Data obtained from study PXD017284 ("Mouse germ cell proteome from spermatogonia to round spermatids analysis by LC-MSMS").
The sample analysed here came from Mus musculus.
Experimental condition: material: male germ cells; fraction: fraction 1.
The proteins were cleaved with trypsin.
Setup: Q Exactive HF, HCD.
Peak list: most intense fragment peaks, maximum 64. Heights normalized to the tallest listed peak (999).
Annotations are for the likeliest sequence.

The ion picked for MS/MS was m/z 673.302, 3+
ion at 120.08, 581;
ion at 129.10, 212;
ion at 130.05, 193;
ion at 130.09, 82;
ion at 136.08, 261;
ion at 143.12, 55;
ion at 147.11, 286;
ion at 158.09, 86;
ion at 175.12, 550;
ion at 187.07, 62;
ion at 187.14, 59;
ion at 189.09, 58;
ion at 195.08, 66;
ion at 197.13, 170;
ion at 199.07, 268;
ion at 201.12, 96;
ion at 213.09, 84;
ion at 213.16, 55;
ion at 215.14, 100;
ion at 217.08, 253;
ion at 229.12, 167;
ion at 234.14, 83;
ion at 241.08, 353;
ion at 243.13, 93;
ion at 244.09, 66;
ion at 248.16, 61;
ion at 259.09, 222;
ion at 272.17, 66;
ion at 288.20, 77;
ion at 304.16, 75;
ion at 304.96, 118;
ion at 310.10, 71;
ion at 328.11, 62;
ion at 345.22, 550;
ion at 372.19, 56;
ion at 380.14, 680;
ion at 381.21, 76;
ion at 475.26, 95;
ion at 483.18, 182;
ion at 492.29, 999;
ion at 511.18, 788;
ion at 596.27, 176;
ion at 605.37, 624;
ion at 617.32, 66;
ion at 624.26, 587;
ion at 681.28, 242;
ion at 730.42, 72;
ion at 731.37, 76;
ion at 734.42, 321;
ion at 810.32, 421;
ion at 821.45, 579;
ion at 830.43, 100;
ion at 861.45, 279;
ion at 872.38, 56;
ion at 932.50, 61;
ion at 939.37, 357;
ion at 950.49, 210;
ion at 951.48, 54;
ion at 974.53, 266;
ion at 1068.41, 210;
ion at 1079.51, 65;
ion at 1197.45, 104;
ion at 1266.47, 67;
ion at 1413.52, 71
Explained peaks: 120.08 imm(F), 158.09 y1-NH3, 175.12 y1, 187.07 int GE, 189.09 int ES-CO, 199.07 int ES-H2O, 215.14 int EI-CO, 217.08 int ES, 241.08 int EE-H2O, 243.13 int EI, 259.09 int EE, 288.20 y2, 345.22 y3, 380.14 b3, 475.26 y4-NH3, 483.18 a4, 492.29 y4, 511.18 b4, 596.27 a5, 605.37 y5, 624.26 b5, 681.28 b6, 734.42 y6, 810.32 b7, 821.45 y7, 939.37 b8, 950.49 y8, 1068.41 b9, 1197.45 b10, 1266.47 b11-H2O, 1413.52 b12
What it could be: {"[-17.0265]-QMHMIGEEEESEIFGLR": 0.99}
Mods: cyclisation to pyroglutamate on the N-terminus | Share of listed intensity explained: 73% | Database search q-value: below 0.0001 | Organism: Mus musculus | Neutral mass: 2016.884 Da | Residues the ladder does not order: Q1-H3